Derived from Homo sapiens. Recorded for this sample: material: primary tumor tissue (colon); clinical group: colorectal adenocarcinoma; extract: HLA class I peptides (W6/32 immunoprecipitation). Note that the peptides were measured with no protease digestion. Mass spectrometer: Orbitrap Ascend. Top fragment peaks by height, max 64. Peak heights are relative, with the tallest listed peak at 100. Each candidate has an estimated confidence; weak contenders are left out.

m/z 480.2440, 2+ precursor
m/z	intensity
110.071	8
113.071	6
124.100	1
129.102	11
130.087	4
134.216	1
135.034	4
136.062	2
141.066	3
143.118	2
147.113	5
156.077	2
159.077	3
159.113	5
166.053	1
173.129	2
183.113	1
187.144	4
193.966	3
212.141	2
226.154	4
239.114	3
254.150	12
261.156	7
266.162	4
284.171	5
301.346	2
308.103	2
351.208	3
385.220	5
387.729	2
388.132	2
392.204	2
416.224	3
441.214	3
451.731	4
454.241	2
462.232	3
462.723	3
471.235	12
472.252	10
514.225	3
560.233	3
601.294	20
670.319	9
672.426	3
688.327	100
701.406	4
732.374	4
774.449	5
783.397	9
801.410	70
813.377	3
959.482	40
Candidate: GTLSESTHK (confident)
Formula: C39H66N12O16; Theoretical neutral mass: 958.4720 Da; Explained intensity: 79%; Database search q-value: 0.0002; Protein match: Conserved oligomeric Golgi complex subunit 2 (COG2, Q14746); Taxon: Homo sapiens; Residues the ladder does not order: none
Matched peaks:
m/z 110.071: imm(H)
m/z 129.102: y1-H2O
m/z 130.087: y1-NH3
m/z 141.066: b2-H2O
m/z 147.113: y1
m/z 159.077: b2
m/z 239.114: int(TH)
m/z 254.150: b3-H2O
m/z 266.162: y2-H2O
m/z 284.171: y2
m/z 385.220: y3
m/z 392.204: y7-H2O++
m/z 451.731: y8++
m/z 454.241: y4-H2O
m/z 471.235: prec-H2O++
m/z 472.252: y4
m/z 601.294: y5
m/z 670.319: y6-H2O
m/z 688.327: y6
m/z 783.397: y7-H2O
m/z 801.410: y7
m/z 813.377: b8
m/z 959.482: prec